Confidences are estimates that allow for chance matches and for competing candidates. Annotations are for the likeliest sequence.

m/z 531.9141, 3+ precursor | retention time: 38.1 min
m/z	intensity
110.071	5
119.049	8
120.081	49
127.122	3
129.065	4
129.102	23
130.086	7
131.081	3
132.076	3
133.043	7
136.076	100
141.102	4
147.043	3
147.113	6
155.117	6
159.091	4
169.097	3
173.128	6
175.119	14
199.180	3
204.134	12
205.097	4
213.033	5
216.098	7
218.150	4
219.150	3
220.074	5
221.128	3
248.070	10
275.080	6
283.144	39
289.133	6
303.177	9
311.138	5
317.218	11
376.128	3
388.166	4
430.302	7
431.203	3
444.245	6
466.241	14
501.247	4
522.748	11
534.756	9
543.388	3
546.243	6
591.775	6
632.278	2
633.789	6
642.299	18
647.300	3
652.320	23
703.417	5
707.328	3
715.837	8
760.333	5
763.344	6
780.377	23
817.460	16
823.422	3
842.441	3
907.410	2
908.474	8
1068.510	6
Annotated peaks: 175.119 (y1); 303.177 (y2); 466.241 (y3); 652.320 (y4); 780.377 (y5); 908.474 (y6); 1068.510 (y7); 534.756 (y7²⁺); 591.775 (y8²⁺); 642.299 (y9²⁺); 715.837 (y10²⁺); 311.138 (b2); 763.344 (y5-NH3); 633.789 (y9-NH3²⁺); 707.328 (y10-NH3²⁺); 283.144 (a2); 216.098 (int. TN); 275.080 (int. NC(cam)); 289.133 (int. C(cam)K); 376.128 (int. TNC(cam)); 120.081 (imm. F); 133.043 (imm. C(cam)); 136.076 (imm. Y); 159.091 (imm. W)
Ranked matches:
1. YFTNC(cam)KQWYQR | 99%
Formula: C73H100N20O19S
Precursor mass error: +0.7 ppm
Explained intensity: 63%
Backbone bonds with an ion: 10 of 10
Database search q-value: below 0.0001
Protein match: Transforming growth factor-beta-induced protein ig-h3 (TGFBI, Q15582)
Residues: 61-71
Organism: Homo sapiens
Measured neutral mass: 1592.720 Da
Residues the ladder does not order: none

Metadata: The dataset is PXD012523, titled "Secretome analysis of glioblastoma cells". The origin of the sample is Homo sapiens. Sample details: strain: LN308 glioblastoma cell line; material: conditioned medium (secretome); medium: serum-free DMEM; extract: ethanol-precipitated proteins, tryptic digest. The protease here was trypsin. Instrument: Q Exactive; fragmentation: HCD.